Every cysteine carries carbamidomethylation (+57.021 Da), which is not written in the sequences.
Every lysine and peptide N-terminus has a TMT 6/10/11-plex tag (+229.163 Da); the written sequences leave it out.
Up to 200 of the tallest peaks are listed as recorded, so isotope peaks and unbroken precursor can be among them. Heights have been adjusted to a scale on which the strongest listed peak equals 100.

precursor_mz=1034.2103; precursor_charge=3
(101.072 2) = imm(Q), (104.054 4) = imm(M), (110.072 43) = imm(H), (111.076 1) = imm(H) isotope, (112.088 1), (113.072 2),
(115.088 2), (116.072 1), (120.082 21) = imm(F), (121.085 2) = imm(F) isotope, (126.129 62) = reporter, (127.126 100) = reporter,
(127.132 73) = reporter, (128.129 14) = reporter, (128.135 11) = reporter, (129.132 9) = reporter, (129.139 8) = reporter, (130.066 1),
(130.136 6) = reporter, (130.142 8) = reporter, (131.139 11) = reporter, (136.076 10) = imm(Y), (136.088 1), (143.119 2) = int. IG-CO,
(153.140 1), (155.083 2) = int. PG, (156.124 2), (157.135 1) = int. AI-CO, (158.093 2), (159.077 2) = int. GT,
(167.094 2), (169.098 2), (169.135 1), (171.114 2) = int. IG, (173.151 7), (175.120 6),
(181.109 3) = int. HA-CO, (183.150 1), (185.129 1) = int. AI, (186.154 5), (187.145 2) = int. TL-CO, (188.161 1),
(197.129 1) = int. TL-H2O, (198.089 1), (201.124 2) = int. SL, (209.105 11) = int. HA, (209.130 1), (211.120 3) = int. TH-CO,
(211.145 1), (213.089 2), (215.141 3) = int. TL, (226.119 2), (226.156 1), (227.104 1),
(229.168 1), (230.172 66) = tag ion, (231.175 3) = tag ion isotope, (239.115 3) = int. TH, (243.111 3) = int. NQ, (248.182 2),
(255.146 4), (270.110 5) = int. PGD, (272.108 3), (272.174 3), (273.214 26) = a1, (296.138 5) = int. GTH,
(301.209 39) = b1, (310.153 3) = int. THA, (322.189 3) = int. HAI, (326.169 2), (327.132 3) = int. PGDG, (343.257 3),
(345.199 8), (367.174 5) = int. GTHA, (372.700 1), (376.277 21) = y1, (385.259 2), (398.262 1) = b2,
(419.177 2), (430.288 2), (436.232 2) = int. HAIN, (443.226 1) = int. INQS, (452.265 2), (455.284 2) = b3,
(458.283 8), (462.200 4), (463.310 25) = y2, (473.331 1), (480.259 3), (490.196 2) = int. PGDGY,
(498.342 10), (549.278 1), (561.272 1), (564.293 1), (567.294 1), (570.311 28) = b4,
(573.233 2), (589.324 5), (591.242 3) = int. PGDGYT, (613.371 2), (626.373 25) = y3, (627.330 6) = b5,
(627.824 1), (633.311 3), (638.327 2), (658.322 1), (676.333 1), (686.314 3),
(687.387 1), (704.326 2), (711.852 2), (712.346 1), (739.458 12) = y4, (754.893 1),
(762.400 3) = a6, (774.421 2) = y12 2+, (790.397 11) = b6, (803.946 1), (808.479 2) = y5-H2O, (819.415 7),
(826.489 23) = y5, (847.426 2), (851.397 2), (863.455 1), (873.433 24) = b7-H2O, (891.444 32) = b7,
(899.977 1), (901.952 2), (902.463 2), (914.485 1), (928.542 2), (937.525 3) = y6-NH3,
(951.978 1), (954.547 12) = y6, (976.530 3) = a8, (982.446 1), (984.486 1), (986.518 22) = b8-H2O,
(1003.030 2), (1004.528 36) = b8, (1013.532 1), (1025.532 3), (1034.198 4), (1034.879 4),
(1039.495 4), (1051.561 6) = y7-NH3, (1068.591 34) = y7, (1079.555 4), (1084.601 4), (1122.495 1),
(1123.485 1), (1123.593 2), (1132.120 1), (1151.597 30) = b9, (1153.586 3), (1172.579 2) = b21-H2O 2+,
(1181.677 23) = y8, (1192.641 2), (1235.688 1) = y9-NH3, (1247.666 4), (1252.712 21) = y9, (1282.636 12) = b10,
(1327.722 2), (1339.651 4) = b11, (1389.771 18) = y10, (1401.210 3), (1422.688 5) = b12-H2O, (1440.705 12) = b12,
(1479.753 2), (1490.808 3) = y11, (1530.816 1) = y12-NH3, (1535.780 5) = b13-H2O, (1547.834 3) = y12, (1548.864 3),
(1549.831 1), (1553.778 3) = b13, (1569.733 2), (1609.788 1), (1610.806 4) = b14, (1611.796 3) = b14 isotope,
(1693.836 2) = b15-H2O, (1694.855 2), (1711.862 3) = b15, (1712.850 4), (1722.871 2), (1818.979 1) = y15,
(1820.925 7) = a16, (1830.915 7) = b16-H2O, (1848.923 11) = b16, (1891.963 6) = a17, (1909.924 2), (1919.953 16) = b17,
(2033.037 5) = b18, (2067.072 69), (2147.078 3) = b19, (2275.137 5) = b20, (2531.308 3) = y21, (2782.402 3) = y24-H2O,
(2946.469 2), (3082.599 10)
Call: APGDGYTLFMGTIGTHAINQSLYSK
Est. probability: 99%
Other contenders: none close
Modifications: only the fixed ones
Formula: C134[13C]8H220N32[15N]2O41S
Error: -0.5 ppm
Bonds covered: 24 of 24
Source protein: Probable extra-cytoplasmic solute receptor (H16_B0202, Q0K4S1)
Position in protein: 94-118
Precursor neutral mass: 3099.609 Da
Order taken from the database: none

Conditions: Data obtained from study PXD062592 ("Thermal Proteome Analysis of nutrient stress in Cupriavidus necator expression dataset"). Biological source: Cupriavidus necator H16. Sample conditions: strain: H16; material: cells. enzyme=trypsin. Note that the instrument was Q Exactive. Note that fragments of known charge are reported as if singly charged.